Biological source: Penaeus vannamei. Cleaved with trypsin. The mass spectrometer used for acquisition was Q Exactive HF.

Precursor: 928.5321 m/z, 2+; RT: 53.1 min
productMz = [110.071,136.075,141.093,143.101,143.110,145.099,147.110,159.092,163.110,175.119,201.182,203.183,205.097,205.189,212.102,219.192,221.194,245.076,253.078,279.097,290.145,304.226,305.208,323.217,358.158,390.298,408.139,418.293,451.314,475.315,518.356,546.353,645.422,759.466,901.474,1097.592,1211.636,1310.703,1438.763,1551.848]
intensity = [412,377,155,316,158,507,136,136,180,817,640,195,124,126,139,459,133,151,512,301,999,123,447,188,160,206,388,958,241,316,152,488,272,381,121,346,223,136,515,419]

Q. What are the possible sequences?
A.
- [+304.2054]-IGAVNPVLNAVVDDR (prob. 99%)

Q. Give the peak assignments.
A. 175.119 y1 +R | 290.145 y2 +D | 901.474 y8 | 1097.592 y10 +PV | 1211.636 y11 +N | 1310.703 y12 +V | 1438.763 y14 +GA | 418.293 b1 +[+304.2054]-I | 475.315 b2 +G | 546.353 b3 +A | 645.422 b4 +V | 759.466 b5 +N | 390.298 a1 | 518.356 a3 | 212.102 int(NP)

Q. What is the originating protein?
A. Fatty-acid amide hydrolase 2 (C7M84_015489, A0A3R7SM14), residues 173 to 187.